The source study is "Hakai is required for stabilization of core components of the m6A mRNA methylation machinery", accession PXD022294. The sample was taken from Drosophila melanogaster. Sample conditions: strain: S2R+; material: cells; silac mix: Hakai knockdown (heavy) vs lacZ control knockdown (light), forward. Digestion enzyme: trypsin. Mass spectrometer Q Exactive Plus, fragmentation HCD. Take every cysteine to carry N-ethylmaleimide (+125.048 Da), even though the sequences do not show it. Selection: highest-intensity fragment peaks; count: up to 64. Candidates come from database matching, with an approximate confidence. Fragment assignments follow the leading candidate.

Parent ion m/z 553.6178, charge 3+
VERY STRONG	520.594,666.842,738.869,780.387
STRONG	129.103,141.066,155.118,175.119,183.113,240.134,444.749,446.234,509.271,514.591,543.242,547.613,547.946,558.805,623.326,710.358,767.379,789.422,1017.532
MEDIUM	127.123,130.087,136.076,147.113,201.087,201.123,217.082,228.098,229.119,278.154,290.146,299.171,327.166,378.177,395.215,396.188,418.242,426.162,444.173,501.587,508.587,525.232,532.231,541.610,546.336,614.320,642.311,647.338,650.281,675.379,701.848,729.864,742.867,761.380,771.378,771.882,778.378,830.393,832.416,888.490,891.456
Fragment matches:
175.119,y1 +R
290.146,y2 +D
418.242,y3 +K
546.336,y4 +K
675.379,y5 +E
789.422,y6 +N
395.215,y6 2+
888.490,y7 +V
444.749,y7 2+
1017.532,y8 +E
509.271,y8 2+
558.805,y9 2+ +V
623.326,y10 2+ +E
666.842,y11 2+ +S
710.358,y12 2+ +S
738.869,y13 2+ +G
767.379,y14 2+ +G
183.113,b2 +[Delta:H(2)C(2)]-VG
240.134,b3 +G
327.166,b4 +S
543.242,b6 +SE
642.311,b7 +V
742.867,b14 2+
614.320,y10-H2O 2+
701.848,y12-NH3 2+
729.864,y13-H2O 2+
396.188,b5-H2O
525.232,b6-H2O
155.118,a2
299.171,a4
547.613,precursor-H2O 3+
547.946,precursor-NH3 3+
201.123,int EV-CO
217.082,int SE
229.119,int EV
Possible sequences:
1) [Delta:H(2)C(2)]-VGGSSEVEVNEKKDR: 0.85
Modifications: an acetaldehyde adduct on the N-terminus; Precursor error: +2.7 ppm; Protein's organism: Drosophila melanogaster; Neutral mass: 1657.832 Da; Residues whose order the peaks leave open: none